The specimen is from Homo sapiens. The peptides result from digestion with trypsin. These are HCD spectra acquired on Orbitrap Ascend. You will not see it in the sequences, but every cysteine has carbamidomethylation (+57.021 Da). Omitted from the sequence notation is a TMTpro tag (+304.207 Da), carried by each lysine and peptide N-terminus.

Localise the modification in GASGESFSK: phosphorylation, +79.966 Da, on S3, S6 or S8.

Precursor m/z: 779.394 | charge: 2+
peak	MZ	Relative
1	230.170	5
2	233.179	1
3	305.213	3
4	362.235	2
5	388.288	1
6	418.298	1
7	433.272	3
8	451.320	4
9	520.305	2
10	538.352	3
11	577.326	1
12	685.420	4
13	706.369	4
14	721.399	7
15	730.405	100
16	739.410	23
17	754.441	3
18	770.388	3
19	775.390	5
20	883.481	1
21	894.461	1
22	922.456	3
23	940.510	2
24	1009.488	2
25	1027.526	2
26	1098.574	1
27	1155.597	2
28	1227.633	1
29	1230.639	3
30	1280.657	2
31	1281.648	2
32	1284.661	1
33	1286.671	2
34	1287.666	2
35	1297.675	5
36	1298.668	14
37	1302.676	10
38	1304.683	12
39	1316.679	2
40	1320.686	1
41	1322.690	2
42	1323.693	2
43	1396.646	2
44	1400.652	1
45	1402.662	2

The site turns out to be S6: GASGES[Phospho]FSK. The ion evidence from y2 at 538.352 and y3 at 685.420 matches a modified S6 and not a modification on S8. The site that agrees with b3 at 520.305, b4 at 577.326 and b5 at 706.369 is S6 and not S3.

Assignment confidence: 0.99
Peak assignments:
730.405: prec-H3PO4 2+
775.390: b6-H3PO4
451.320: y1
685.420: y3
706.369: b5
770.388: prec-H2O 2+
433.272: b2
538.352: y2
754.441: y4-H3PO4
922.456: b7-H3PO4
305.213: whole tag
1009.488: b8-H3PO4
520.305: b3
362.235: b1
940.510: y6-H3PO4
1098.574: y8-H3PO4
883.481: y5-H3PO4
577.326: b4